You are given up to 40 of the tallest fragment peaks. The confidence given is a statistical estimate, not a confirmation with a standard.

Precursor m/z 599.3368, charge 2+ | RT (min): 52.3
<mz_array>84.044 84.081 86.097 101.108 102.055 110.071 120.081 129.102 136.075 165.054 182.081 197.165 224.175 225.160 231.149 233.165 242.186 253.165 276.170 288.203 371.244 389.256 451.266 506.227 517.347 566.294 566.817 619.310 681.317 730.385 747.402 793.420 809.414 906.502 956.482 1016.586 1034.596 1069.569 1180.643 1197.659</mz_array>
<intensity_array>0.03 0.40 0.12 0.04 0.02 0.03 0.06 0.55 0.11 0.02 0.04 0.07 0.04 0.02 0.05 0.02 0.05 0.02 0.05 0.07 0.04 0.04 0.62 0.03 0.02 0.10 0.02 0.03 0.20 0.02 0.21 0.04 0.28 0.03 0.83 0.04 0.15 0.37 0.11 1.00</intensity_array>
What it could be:
* KLFKDDIRY, secure, 99%
Elemental formula: C56H88N14O15 | Calculated mass: 1196.6554 Da | Mass error: +3.1 ppm | Intensity explained: 78% | Backbone bonds with an ion: 7 of 8 | Source protein: SUMO-activating enzyme subunit 2 (UBA2, Q9UBT2) | Residues: 257-265 | Protein's organism: Homo sapiens
Labelled peaks: 182.081 is y(1), 451.266 is y(3), 566.294 is y(4), 681.317 is y(5), 809.414 is y(6), 956.482 is y(7), 1069.569 is y(8), 242.186 is b(2), 389.256 is b(3), 517.347 is b(4), 747.402 is b(6), 1016.586 is b(8), 224.175 is b(2)-H2O, 225.160 is b(2)-NH3, 371.244 is b(3)-H2O, 101.108 is a(1), 1197.659 is precursor, 276.170 is FK internal, 506.227 is FKDD internal, 84.081 is K-NH3 immonium, 86.097 is L/I immonium, 120.081 is F immonium, 136.075 is Y immonium

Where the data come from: The analysed material came from Homo sapiens. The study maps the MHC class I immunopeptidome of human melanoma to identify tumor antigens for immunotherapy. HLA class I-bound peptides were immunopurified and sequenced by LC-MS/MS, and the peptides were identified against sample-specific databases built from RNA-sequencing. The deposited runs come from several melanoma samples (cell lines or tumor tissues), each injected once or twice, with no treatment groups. Sample details: extract: MHC class I immunoprecipitated peptides. The spectra come from peptides that were not subjected to protease digestion. Note that the instrument was orbitrap.